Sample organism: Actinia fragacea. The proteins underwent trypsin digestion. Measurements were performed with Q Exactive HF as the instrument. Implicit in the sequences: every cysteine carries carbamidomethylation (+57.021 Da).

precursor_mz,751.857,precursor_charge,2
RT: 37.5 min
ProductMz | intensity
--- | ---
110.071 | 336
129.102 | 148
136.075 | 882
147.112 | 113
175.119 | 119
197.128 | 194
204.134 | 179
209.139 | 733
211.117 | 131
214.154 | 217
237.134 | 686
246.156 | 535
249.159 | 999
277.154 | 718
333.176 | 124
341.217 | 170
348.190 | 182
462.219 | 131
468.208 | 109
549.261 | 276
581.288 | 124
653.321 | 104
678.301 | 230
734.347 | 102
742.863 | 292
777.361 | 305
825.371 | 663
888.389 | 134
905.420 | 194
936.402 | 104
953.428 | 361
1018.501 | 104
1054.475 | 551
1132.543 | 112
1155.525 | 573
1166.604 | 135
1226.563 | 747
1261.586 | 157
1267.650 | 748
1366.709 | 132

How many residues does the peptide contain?
Number of residues: 13.

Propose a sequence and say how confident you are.
YLATTQFESTDAR
Certainty: 99%

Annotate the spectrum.
a2 at 249.159 | Imm-Y at 136.075 | y11 at 1226.563 | b2 at 277.154 | y7 at 825.371 | y10 at 1155.525 | y9 at 1054.475 | y2 at 246.156 | y8 at 953.428 | y5 at 549.261 | y6 at 678.301 | b3 at 348.190 | y1 at 175.119 | y8-H2O²⁺ at 468.208 | y8-NH3 at 936.402
Probable co-eluting peptide: HVTTAEVLNYASAK/2 at m/z 752.39, with y1 at 147.112 | b2 at 237.134 | y6 at 653.321 | y11 at 1166.604 | y12 at 1267.650 | y13 at 1366.709